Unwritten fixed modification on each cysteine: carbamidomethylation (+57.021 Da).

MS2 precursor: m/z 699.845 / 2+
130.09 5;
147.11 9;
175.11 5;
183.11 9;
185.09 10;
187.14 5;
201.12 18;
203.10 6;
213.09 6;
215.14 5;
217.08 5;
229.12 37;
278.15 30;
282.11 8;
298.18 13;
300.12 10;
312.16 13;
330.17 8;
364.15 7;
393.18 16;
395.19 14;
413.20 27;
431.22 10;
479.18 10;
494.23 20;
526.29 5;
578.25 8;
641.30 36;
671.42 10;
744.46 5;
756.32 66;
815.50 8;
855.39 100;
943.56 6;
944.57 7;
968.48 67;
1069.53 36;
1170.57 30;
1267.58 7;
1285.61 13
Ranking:
1) LDTTLVDFTDMK (prob. 99%)
Modifications: none | Elemental formula: C61H99N13O22S | Monoisotopic mass: 1397.6748 Da | Explained intensity: 85% | Observed mass: 1397.675 Da | Order not fixed by the main ion series: none
Peak annotations: 130.09: y1-NH3; 147.11: y1; 175.11: int. TT-CO; 185.09: int. TT-H2O; 187.14: int. TL-CO; 201.12: a2; 203.10: int. TT; 215.14: int. TL; 217.08: int. DT; 229.12: b2; 278.15: y2; 312.16: b3-H2O; 330.17: b3; 364.15: int. DFT; 393.18: y3; 413.20: b4-H2O; 431.22: b4; 479.18: int. DFTD; 494.23: y4; 526.29: b5-H2O; 641.30: y5; 756.32: y6; 855.39: y7; 968.48: y8; 1069.53: y9; 1170.57: y10; 1267.58: y11-H2O; 1285.61: y11

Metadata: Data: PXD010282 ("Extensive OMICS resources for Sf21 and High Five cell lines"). Species listed for the study: Spodoptera frugiperda and Trichoplusia ni. Sample conditions: strain: High Five; material: cells; extract: tryptic peptides, high pH reversed-phase prefractionated; method: MaxQuant Andromeda peak list, HCD FTMS. Digested with trypsin. Note that fragments of known charge are reported as if singly charged.